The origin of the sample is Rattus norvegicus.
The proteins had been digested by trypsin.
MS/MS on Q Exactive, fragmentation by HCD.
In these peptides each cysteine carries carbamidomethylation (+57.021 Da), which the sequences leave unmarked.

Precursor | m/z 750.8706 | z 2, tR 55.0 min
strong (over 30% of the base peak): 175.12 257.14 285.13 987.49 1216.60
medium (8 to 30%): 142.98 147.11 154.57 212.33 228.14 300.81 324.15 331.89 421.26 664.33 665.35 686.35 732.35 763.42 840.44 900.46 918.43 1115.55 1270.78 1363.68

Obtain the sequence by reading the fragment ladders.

From precursor m/z 750.8706 and charge 2+, the neutral mass comes to 1499.727 Da.

y ladder (C-terminus first), start = water + proton (19.018):
y1 175.12: +156.10 = R
y3 421.26: +246.14 = a gap that could be F + V
y5 664.33: +243.07 = a gap that could be D + Q, or E + N
y6 763.42: +99.09 = V
y7 900.46: +137.04 = H
y8 987.49: +87.03 = S
y9 1115.55: +128.06 = Q
y10 1216.60: +101.05 = T
y11 1363.68: +147.08 = F
The whole peptide (MH+) lies 137.05 above the last y ion, matching H

That gives HFTQSHV(243.07 Da)(246.14 Da)R; these steps do not settle the rest.

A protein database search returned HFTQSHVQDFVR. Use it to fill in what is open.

Gap 243.07 -> QD (243.086)
Gap 246.14 -> FV (246.137)
Its calculated mass is 1499.727 Da, and the precursor gives 1499.727.

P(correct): 99%
Peak labels: 175.12 is y1 | 257.14 is a2 | 285.13 is b2 | 421.26 is y3 | 664.33 is y5 | 763.42 is y6 | 900.46 is y7 | 987.49 is y8 | 1115.55 is y9 | 1216.60 is y10 | 1363.68 is y11